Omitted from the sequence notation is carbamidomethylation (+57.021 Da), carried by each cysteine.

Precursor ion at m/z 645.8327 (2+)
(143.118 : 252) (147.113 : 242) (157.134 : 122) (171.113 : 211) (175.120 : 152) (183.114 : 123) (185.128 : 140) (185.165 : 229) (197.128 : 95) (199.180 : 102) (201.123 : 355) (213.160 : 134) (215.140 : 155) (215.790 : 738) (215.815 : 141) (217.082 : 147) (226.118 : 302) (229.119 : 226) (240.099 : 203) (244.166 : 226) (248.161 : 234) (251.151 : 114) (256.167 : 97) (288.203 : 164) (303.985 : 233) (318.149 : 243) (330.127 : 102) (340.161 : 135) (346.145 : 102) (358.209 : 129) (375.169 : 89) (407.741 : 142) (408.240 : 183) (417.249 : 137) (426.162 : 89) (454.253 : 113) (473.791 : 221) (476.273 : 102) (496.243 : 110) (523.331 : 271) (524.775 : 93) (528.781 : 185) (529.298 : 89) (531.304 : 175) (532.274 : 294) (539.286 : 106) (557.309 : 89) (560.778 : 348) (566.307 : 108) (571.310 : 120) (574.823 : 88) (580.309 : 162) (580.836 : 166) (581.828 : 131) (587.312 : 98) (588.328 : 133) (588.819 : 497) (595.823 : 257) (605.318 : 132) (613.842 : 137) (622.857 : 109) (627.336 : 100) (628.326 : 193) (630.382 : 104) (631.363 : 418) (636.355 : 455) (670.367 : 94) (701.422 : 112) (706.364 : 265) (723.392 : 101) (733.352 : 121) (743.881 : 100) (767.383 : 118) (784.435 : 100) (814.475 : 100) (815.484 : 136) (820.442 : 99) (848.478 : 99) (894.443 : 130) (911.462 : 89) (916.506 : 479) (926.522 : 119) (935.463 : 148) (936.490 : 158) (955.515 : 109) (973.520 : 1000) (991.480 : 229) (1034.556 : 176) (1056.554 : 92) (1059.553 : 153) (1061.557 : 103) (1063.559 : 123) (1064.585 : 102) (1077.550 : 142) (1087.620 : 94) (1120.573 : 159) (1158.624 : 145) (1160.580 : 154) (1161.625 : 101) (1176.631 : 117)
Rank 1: GLM[Oxidation]GPLTELDTK
Confidence: high, 99%
Not ruled out: none
Molecular formula: C55H95N13O20S | Calculated mass: 1289.6537 Da | Precursor error: -2.2 ppm | Explained intensity: 24% | Cleavages seen: 8 of 11 | Protein: Transcriptional adapter 3 (TADA3, Q5EAE2) | Residues: 224-235 | Protein's organism: Bos taurus | Residues the ladder does not order: G1-L2, P5-L6, L9-D10
Annotation:
  143.118 a(2)+
  147.113 y(1)+
  171.113 b(2)+
  248.161 y(2)+
  318.149 b(3)+
  375.169 b(4)+
  476.273 y(4)+
  528.781 y(10)-CH4SO++
  560.778 y(10)++
  587.312 y(5)-H2O+
  605.318 y(5)+
  706.364 y(6)+
  916.506 y(8)+
  955.515 y(9)-H2O+
  973.520 y(9)+
  1056.554 y(10)-CH4SO+
  1120.573 y(10)+

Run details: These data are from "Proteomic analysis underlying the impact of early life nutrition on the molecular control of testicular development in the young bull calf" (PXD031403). The sample under study is from Bos taurus. Recorded for this sample: material: testes parenchyma. Proteolysis: trypsin. For these measurements the instrument was Q Exactive and fragmentation was done by HCD.